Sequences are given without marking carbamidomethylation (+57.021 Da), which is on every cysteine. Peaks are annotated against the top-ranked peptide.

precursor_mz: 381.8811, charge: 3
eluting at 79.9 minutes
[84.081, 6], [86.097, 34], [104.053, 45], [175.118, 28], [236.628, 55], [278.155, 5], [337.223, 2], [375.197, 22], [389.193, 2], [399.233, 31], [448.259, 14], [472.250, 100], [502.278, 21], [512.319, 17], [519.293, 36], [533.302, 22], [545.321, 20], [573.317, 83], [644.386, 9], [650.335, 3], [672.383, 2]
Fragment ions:
175.118 y1 +R
375.197 y3 +AE
472.250 y4 +P
236.628 y4++
389.193 b3 +RMT
502.278 b4 +I
573.317 b5 +A
672.383 b6 +V
278.155 b5-H2O++
545.321 a5
644.386 a6
86.097 Imm-L/I
104.053 Imm-M
Top candidate: RMTIAVPAER, probability 99%
PTMs: none
Precursor error: -1.3 ppm
Backbone bonds with an ion: 6 of 9
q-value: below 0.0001
Taxon: Pseudomonas putida

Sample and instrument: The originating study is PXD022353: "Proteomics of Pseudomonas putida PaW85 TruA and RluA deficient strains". This one is from Pseudomonas putida KT2440. Sample conditions: strain: PaW85 (KT2440 isogenic); material: whole cells; genotype: rluA deletion; medium: M9 glucose + casamino acids; time: mid-log phase. Protein cleavage by trypsin. Spectrometer: LTQ Orbitrap XL.